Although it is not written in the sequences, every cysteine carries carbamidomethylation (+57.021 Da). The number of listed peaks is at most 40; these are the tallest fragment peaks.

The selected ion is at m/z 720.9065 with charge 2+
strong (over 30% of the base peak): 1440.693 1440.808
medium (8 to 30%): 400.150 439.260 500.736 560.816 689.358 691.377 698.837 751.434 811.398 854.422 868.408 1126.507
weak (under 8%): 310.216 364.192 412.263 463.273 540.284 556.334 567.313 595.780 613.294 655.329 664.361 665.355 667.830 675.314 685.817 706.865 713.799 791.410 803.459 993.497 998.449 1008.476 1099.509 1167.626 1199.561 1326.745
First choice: LPVEQAITNTVQK
Estimated probability: 90%
Formula: C63H109N17O21
Calculated mass: 1439.7984 Da
Mass error: +0.0 ppm
Bonds covered: 6 of 12
Neutral mass: 1439.798 Da
Residues the ladder does not order: P2-V3, T8-K13
Ions assigned:
* 310.216 = b3
* 439.260 = b4
* 567.313 = b5
* 664.361 = y12²⁺
* 751.434 = b7
* 803.459 = y7
* 1440.808 = prec

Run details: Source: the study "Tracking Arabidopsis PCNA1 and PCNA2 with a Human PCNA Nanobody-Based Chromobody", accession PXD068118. The sample comes from Arabidopsis thaliana. Recorded for this sample: material: flower buds; genotype: pPCNA1-PCNA1-TagRFP expressing; treatment: pull-down with RFP-Trap; extract: formaldehyde cross-linked RFP-Trap immunoprecipitate. The digesting enzyme was trypsin. The instrument in this experiment was timsTOF Pro 2.